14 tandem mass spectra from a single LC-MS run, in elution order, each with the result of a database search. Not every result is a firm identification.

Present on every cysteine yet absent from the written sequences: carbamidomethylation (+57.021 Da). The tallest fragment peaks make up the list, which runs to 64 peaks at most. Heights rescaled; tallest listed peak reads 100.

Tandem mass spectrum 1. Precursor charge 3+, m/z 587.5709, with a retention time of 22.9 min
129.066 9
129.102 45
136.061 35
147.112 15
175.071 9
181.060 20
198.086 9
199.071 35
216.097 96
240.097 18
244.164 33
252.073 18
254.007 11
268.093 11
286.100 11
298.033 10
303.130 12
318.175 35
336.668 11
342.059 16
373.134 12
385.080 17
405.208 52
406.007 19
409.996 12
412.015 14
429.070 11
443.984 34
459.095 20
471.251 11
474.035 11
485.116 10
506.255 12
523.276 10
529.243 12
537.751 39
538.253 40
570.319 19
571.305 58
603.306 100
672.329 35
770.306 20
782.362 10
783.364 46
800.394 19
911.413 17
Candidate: SQSSDTEQQS[Phospho]PTSGGGK
Confidence: 0.99
Observed mass: 1759.691 Da
Fragment ions: 147.11: y1; 318.18: y4; 405.21: y5; 506.26: y6; 603.31: y7; 770.31: y8; 216.10: b2; 303.13: b3; 129.10: y1-H2O; 672.33: y8-H3PO4; 336.67: y8-H3PO4²⁺; 800.39: y9-H3PO4; 529.24: y11-H3PO4²⁺; 198.09: b2-H2O; 199.07: b2-NH3; 286.10: b3-NH3; 373.13: b4-NH3; 175.07: internal SS

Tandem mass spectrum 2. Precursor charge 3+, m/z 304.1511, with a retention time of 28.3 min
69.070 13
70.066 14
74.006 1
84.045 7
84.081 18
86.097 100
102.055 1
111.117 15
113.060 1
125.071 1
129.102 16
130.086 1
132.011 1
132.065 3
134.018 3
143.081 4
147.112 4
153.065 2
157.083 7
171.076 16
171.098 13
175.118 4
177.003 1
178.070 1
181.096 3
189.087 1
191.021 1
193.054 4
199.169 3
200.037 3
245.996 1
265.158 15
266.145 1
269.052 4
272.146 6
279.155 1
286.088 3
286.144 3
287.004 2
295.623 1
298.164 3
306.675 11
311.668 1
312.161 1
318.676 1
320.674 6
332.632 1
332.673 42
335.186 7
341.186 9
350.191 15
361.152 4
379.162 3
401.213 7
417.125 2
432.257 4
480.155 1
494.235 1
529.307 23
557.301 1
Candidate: TS[Phospho]LPKER
Confidence: 0.60
Close rivals: T[Phospho]SLPKER, probability 0.25; other, probability 0.15
The site of the modification is ambiguous.
Observed mass: 909.431 Da
Fragment ions, taking the likeliest candidate: 175.12: y1; 432.26: y3; 529.31: y4; 265.16: y4²⁺; 269.05: b2; 171.08: b2-H3PO4; 70.07: immonium P; 84.05: immonium E-H2O; 84.08: immonium K-NH3; 86.10: immonium L/I; 102.06: immonium E

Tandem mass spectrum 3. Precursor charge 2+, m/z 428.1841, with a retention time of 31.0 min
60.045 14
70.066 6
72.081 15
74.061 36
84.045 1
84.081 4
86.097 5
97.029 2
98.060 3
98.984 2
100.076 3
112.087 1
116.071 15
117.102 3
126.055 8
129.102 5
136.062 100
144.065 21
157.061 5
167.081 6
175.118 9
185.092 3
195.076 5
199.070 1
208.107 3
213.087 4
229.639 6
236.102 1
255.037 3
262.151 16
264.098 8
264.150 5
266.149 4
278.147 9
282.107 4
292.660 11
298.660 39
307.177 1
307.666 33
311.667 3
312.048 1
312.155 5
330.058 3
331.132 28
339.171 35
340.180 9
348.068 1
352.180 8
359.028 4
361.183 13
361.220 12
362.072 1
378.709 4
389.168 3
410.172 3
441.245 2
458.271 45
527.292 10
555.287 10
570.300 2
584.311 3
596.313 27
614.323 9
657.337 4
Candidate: [Acetyl]-TSS[Phospho]PVSR
Confidence: 0.98
Observed mass: 854.354 Da
Fragment ions: 175.12: y1; 262.15: y2; 361.22: y3; 458.27: y4; 229.64: y4²⁺; 144.07: b1; 441.25: y4-NH3; 527.29: y5-H3PO4; 264.15: y5-H3PO4²⁺; 614.32: y6-H3PO4; 307.67: y6-H3PO4²⁺; 213.09: b2-H2O; 116.07: a1; 60.05: immonium S; 70.07: immonium P; 72.08: immonium V; 74.06: immonium T; 112.09: immonium R-NH3

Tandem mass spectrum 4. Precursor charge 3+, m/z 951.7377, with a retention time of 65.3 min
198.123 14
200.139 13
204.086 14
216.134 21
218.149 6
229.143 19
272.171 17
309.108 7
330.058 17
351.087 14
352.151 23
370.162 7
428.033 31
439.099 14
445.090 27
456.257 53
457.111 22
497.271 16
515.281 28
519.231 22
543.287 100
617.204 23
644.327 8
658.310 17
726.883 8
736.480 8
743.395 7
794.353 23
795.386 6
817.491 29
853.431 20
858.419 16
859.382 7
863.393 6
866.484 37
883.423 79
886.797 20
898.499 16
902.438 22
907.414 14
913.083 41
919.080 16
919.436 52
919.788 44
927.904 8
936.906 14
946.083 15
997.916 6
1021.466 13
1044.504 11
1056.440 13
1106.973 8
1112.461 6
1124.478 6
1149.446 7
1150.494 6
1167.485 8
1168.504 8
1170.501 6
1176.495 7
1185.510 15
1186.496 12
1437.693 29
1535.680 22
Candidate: LGSKEEVDEDRDVDESS[Phospho]PQDSPPSR
Confidence: 0.85
Close rivals: LGSKEEVDEDRDVDES[Phospho]SPQDSPPSR, probability 0.05
The site of the modification is ambiguous.
Observed mass: 2852.191 Da
Fragment ions, taking the likeliest candidate: 456.26: y4; 543.29: y5; 658.31: y6; 883.42: y8; 515.28: b5; 644.33: b6; 743.40: b7; 858.42: b8; 794.35: b14²⁺; 1168.50: y11-H3PO4; 1056.44: y19-H3PO4²⁺; 1185.51: y21-H3PO4²⁺; 497.27: b5-H2O; 936.91: b17-H3PO4²⁺; 1106.97: b20-H3PO4²⁺; 1150.49: b21-H3PO4²⁺; 919.08: precursor-H3PO4³⁺; 946.08: precursor-NH3³⁺

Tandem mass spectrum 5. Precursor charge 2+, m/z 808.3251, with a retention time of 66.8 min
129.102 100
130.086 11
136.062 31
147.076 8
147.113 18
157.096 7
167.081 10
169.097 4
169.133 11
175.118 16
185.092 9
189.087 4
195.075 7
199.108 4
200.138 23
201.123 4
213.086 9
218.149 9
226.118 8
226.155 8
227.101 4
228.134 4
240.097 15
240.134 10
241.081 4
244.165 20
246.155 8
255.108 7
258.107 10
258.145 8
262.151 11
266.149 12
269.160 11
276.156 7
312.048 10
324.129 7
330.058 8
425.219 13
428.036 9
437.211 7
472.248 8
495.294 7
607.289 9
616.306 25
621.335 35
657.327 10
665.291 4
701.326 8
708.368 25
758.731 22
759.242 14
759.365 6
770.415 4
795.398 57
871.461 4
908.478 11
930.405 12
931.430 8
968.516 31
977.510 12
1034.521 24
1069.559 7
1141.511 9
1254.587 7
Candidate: STS[Phospho]QGS[Phospho]ISSPVYSR
Confidence: 0.95
Observed mass: 1614.636 Da
Fragment ions: 175.12: y1; 262.15: y2; 621.34: y5; 708.37: y6; 795.40: y7; 908.48: y8; 189.09: b2; 977.51: y9-H3PO4; 1034.52: y10-H3PO4; 665.29: y12-H3PO4²⁺; 258.11: b3-H3PO4

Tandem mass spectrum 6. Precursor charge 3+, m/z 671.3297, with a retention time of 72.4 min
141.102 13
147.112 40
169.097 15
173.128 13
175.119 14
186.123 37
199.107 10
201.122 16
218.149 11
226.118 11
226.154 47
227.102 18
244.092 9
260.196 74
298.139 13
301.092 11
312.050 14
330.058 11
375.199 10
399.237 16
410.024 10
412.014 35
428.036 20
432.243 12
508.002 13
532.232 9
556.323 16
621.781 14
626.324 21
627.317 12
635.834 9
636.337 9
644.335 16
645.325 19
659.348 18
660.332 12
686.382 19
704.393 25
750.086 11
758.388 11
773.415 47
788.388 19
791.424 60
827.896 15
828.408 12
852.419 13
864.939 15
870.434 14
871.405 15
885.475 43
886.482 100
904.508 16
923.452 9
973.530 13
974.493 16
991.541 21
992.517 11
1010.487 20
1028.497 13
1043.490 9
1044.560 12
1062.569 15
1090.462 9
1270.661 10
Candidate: GKGGVTGSPEAS[Phospho]ISGSKGDLK
Confidence: 0.45
Close rivals: GKGGVTGSPEASIS[Phospho]GSKGDLK, probability 0.30; GKGGVTGSPEASISGS[Phospho]KGDLK, probability 0.15; GKGGVTGS[Phospho]PEASISGSKGDLK, probability 0.05
The site of the modification is ambiguous.
Protein: AHNAK nucleoprotein (AHNAK, A0A5F7ZZ82); Location: 5746-5766; Observed mass: 2010.967 Da
Fragment ions, taking the likeliest candidate: 147.11: y1; 260.20: y2; 432.24: y4; 704.39: y7; 791.42: y8; 904.51: y9; 186.12: b2; 399.24: b5; 644.34: b8; 870.43: b10; 686.38: y7-H2O; 773.42: y8-H2O; 973.53: y10-H3PO4; 1044.56: y11-H3PO4; 1270.66: y13-H3PO4; 635.83: y13-H3PO4²⁺; 758.39: y16-H3PO4²⁺; 864.94: y19-H3PO4²⁺; 169.10: b2-NH3; 226.12: b3-NH3; 626.32: b8-H2O; 852.42: b10-H2O; 923.45: b11-H2O; 1010.49: b12-H3PO4; 1090.46: b12-H2O; 827.90: b19-H3PO4²⁺; 173.13: internal VT-CO; 199.11: internal PE-CO; 201.12: internal VT; 227.10: internal PE; 298.14: internal PEA; 636.34: y13-H3PO4²⁺+i

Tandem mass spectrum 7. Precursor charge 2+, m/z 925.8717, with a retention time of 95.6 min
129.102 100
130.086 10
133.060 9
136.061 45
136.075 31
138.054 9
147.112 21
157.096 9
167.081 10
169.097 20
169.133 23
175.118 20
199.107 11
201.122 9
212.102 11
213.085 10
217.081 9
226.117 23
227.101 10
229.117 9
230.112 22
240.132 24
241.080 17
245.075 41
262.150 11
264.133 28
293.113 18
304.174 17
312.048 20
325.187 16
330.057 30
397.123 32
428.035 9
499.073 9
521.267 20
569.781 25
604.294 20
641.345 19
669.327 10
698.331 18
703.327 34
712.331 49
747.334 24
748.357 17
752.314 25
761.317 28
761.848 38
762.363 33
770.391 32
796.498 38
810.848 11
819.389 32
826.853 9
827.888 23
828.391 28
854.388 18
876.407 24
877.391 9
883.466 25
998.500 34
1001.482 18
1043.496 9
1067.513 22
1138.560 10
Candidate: FRISHELDS[Phospho]ASS[Phospho]EVN
Confidence: 0.50
Close rivals: FRISHELDS[Phospho]AS[Phospho]SEVN, probability 0.40
The site of the modification is ambiguous.
Protein: Osteopontin isoform a (SPP1, F7F5M6); Location: 300-314; Observed mass: 1849.729 Da
Fragment ions, taking the likeliest candidate: 133.06: y1; 304.17: b2; 641.35: b5; 770.39: b6; 883.47: b7; 998.50: b8; 1067.51: b9-H3PO4; 1138.56: b10-H3PO4; 569.78: b10-H3PO4²⁺; 761.32: b13-H3PO4²⁺; 810.85: b14-H3PO4²⁺

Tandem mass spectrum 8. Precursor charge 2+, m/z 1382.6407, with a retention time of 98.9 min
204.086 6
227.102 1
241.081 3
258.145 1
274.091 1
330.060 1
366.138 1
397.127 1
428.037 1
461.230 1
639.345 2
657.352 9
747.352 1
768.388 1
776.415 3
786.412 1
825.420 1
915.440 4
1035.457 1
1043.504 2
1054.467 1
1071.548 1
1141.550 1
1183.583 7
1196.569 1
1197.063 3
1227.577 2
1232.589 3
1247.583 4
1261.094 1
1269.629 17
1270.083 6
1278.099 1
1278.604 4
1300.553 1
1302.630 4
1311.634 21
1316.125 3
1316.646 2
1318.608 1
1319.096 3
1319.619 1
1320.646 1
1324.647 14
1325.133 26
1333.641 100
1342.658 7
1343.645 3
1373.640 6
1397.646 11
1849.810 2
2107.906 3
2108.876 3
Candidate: GQDVVQEWRETS[Phospho]PTREEPVGEQK
Confidence: 0.85
Close rivals: other, probability 0.15
Observed mass: 2763.267 Da
Fragment ions: 461.23: y4; 657.35: y6; 786.41: y7; 915.44: y8; 1071.55: y9; 1269.63: y11; 1232.59: y20²⁺; 1227.58: b10; 1849.81: b15; 2107.91: b17; 1054.47: b17²⁺; 258.15: y2-NH3; 639.35: y6-H2O; 768.39: y7-H2O; 1183.58: y20-H3PO4²⁺; 1397.65: b12-H3PO4; 1196.57: b21-H3PO4²⁺; 1300.55: b22-H2O²⁺; 1333.64: precursor-H3PO4²⁺; 1373.64: precursor-H2O²⁺; 227.10: internal EP; 1197.06: b21-H3PO4²⁺+i

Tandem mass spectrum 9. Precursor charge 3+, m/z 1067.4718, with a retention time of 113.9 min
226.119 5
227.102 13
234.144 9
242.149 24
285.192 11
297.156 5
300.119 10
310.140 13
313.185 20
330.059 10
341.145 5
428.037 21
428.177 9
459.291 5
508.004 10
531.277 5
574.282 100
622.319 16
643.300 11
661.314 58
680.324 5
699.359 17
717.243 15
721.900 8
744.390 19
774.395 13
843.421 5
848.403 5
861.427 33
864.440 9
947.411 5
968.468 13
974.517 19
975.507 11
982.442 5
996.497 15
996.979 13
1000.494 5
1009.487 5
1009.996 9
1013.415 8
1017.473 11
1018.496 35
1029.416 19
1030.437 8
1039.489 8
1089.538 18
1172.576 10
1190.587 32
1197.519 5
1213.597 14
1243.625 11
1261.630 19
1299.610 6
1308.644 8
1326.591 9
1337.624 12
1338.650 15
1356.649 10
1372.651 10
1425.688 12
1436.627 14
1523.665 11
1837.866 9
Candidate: AGLAPET[Phospho]PET[Phospho]PAGASETAQATDLSLSPGGESK
Confidence: 0.80
Close rivals: AGLAPET[Phospho]PETPAGAS[Phospho]ETAQATDLSLSPGGESK, probability 0.05; other, probability 0.15
The site of the modification is ambiguous.
Observed mass: 3199.394 Da
Fragment ions, taking the likeliest candidate: 234.14: y2; 574.28: y6; 661.31: y7; 774.40: y8; 861.43: y9; 974.52: y10; 1089.54: y11; 1190.59: y12; 1261.63: y13; 242.15: b3; 313.19: b4; 643.30: y7-H2O; 843.42: y9-H2O; 1172.58: y12-H2O; 1243.63: y13-H2O; 1372.65: y14-NH3; 622.32: b7-H3PO4; 848.40: b9-H3PO4; 1029.42: b10-H3PO4; 1197.52: b12-H3PO4; 285.19: a4; 226.12: internal PAG; 227.10: internal PE; 297.16: internal PAGA; 341.15: internal PGGE; 428.18: internal PGGES

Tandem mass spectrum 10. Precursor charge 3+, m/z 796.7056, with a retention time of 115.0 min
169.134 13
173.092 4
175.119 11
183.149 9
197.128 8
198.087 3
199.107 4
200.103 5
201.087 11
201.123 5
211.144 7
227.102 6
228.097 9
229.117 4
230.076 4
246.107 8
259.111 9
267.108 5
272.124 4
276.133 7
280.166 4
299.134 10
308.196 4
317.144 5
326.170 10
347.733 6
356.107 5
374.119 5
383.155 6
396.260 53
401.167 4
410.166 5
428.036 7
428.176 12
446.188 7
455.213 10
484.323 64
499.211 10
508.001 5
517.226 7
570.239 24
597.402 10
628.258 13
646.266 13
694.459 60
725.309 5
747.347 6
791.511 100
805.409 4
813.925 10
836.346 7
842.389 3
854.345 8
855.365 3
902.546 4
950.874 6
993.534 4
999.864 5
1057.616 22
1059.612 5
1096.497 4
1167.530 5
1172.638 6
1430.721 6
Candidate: SGTAEAEPVEEDS[Phospho]SQPPLPLVR
Confidence: 0.55
Close rivals: SGTAEAEPVEEDSS[Phospho]QPPLPLVR, probability 0.40
The site of the modification is ambiguous.
Observed mass: 2387.095 Da
Fragment ions, taking the likeliest candidate: 175.12: y1; 484.32: y4; 597.40: y5; 694.46: y6; 347.73: y6²⁺; 791.51: y7; 396.26: y7²⁺; 246.11: b3; 317.14: b4; 446.19: b5; 517.23: b6; 646.27: b7; 842.39: b9; 902.55: y8-NH3; 228.10: b3-H2O; 299.13: b4-H2O; 428.18: b5-H2O; 499.21: b6-H2O; 628.26: b7-H2O; 725.31: b8-H2O; 169.13: internal PV-CO; 173.09: internal TA; 183.15: internal PL-CO; 197.13: internal PV; 199.11: internal EP-CO; 201.09: internal AE; 201.12: internal VE-CO; 211.14: internal PL; 227.10: internal EP; 229.12: internal VE; 272.12: internal AEA; 308.20: internal PPL; 326.17: internal EPV; 356.11: internal EED-H2O; 374.12: internal EED; 401.17: internal AEAE; 455.21: internal EPVE; 570.24: internal PVEED

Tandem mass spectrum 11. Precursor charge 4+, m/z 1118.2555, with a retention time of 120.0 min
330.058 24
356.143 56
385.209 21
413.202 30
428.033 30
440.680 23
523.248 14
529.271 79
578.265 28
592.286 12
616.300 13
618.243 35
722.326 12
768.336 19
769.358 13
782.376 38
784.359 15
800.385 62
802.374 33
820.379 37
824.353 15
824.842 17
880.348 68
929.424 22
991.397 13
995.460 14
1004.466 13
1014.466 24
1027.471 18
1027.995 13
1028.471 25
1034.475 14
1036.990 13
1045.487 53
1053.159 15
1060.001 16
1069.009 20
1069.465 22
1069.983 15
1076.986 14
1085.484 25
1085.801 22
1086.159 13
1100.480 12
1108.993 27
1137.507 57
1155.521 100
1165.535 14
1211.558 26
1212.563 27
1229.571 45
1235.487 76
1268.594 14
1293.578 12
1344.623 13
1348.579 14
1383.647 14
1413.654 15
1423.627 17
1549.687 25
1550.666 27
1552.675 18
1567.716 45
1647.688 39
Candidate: EFQTGKEPQPSPPAQETGYS[Phospho]TLAQSYPSDLPEEPSSPQER
Confidence: 0.25
Close rivals: EFQTGKEPQPSPPAQETGYSTLAQS[Phospho]YPSDLPEEPSSPQER, probability 0.15; EFQTGKEPQPSPPAQET[Phospho]GYSTLAQSYPSDLPEEPSSPQER, probability 0.15; EFQTGKEPQPSPPAQETGYST[Phospho]LAQSYPSDLPEEPSSPQER, probability 0.10; other, probability 0.35
The site of the modification is ambiguous.
Observed mass: 4468.993 Da
Fragment ions, taking the likeliest candidate: 529.27: y4; 616.30: y5; 800.39: y7; 929.42: y8; 1155.52: y10; 578.27: y10²⁺; 1268.59: y11; 1567.72: y14; 784.36: y14²⁺; 820.38: b7; 1045.49: b9; 523.25: b9²⁺; 1229.57: b11; 782.38: y7-H2O; 1137.51: y10-H2O; 1549.69: y14-H2O; 802.37: b7-H2O; 1027.47: b9-H2O; 1028.47: b9-NH3; 1211.56: b11-H2O; 356.14: internal PEE; 413.20: internal PSDL; 1212.56: b11-H2O+i

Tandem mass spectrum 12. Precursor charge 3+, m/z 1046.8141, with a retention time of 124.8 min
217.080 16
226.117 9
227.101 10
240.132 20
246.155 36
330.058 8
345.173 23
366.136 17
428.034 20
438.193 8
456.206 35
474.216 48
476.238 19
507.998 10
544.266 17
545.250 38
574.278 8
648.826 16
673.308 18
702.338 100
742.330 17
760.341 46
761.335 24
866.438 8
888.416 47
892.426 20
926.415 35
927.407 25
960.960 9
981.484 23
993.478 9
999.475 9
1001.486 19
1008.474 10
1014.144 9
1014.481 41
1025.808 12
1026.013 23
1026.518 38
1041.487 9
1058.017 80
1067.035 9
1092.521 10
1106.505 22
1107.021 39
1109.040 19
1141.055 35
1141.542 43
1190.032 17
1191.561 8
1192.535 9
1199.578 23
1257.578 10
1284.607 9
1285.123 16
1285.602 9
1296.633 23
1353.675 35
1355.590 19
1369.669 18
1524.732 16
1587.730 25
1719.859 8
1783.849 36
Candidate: SEKEAQSPS[Phospho]PPHPVSM[Oxidation]GPPTLWPETEAR
Confidence: 0.99
Protein: Microtubule-associated protein 1A (MAP1A, H9Z8Z8); Location: 2077-2104; Observed mass: 3137.420 Da
Fragment ions: 246.16: y2; 476.24: y4; 702.34: y6; 888.42: y7; 1001.49: y8; 1199.58: y10; 1296.63: y11; 648.83: y11²⁺; 1353.68: y12; 1587.73: y14; 1783.85: y16; 892.43: y16²⁺; 960.96: y17²⁺; 1058.02: y19²⁺; 1190.03: y21²⁺; 217.08: b2; 345.17: b3; 474.22: b4; 545.25: b5; 673.31: b6; 760.34: b7; 1719.86: y16-CH4SO; 1026.01: y19-CH4SO²⁺; 1092.52: y20-H3PO4²⁺; 1141.06: y21-H3PO4²⁺; 456.21: b4-H2O; 742.33: b7-H2O; 926.42: b9-H3PO4; 1257.58: b12-H3PO4; 1014.14: precursor-H3PO4³⁺; 227.10: internal PE; 1026.52: y19-CH4SO²⁺+i

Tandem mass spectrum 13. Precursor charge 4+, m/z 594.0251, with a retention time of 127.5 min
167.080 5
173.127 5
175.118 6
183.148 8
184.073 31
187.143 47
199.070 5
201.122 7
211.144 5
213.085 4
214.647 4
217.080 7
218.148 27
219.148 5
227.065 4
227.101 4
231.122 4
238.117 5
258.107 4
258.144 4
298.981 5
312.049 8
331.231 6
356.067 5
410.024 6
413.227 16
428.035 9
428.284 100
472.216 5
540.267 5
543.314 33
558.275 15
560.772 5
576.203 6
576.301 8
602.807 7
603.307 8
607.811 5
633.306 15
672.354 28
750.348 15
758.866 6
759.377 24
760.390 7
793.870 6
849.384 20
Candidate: TLKGHKHEDGTQS[Phospho]DSEDPLAK
Confidence: 0.75
Close rivals: other, probability 0.25
Observed mass: 2372.071 Da
Fragment ions: 218.15: y2; 331.23: y3; 428.28: y4; 214.65: y4²⁺; 543.31: y5; 672.35: y6; 759.38: y7; 602.81: b11²⁺; 750.35: b13²⁺; 201.12: y2-NH3; 472.22: y9-H3PO4²⁺; 758.87: b14-H3PO4²⁺; 187.14: a2; 183.15: internal PL-CO; 199.07: internal SE-H2O; 211.14: internal PL; 213.09: internal DP; 217.08: internal SE; 603.31: b11²⁺+i

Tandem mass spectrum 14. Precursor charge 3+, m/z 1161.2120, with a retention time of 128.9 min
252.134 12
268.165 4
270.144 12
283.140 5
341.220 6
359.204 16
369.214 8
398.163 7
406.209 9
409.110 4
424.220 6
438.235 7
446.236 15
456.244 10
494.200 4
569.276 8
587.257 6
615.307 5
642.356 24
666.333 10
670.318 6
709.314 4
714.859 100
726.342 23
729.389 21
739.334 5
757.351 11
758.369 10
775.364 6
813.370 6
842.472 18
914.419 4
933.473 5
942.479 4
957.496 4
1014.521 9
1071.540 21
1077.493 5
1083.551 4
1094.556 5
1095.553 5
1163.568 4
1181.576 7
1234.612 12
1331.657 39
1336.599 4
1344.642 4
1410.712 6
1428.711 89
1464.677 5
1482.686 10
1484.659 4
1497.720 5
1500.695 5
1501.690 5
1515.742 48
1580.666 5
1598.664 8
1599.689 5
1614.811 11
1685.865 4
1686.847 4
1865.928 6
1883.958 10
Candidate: SS[Phospho]PGLYTSPGQDSLQPTAVSPPYGGDISPVSPSR
Confidence: 0.60
Close rivals: S[Phospho]SPGLYTSPGQDSLQPTAVSPPYGGDISPVSPSR, probability 0.25; SSPGLYTS[Phospho]PGQDSLQPTAVSPPYGGDISPVSPSR, probability 0.05
The site of the modification is ambiguous.
Observed mass: 3480.614 Da
Fragment ions, taking the likeliest candidate: 359.20: y3; 446.24: y4; 642.36: y6; 729.39: y7; 842.47: y8; 957.50: y9; 1014.52: y10; 1071.54: y11; 1234.61: y12; 1331.66: y13; 666.33: y13²⁺; 1428.71: y14; 714.86: y14²⁺; 1515.74: y15; 758.37: y15²⁺; 1614.81: y16; 1883.96: y19; 942.48: y19²⁺; 409.11: b4; 1598.66: b15; 1410.71: y14-H2O; 1497.72: y15-H2O; 1865.93: y19-H2O; 933.47: y19-H2O²⁺; 424.22: b5-H3PO4; 775.36: b8-H3PO4; 1500.70: b15-H3PO4; 1580.67: b15-H2O; 252.13: internal PTA-H2O; 268.17: internal PGL; 270.14: internal PTA; 283.14: internal PGQ; 369.21: internal PTAV; 456.24: internal PTAVS; 1501.69: b15-H3PO4+i

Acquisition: Organisms in this study: Macaca mulatta and Rattus norvegicus. Sample conditions: material: dorsolateral prefrontal cortex; time: 28.6 years of age; age group: aged; extract: heat-stable fraction, TiO2 phosphopeptide enrichment. Digested with trypsin. Spectra from Q Exactive.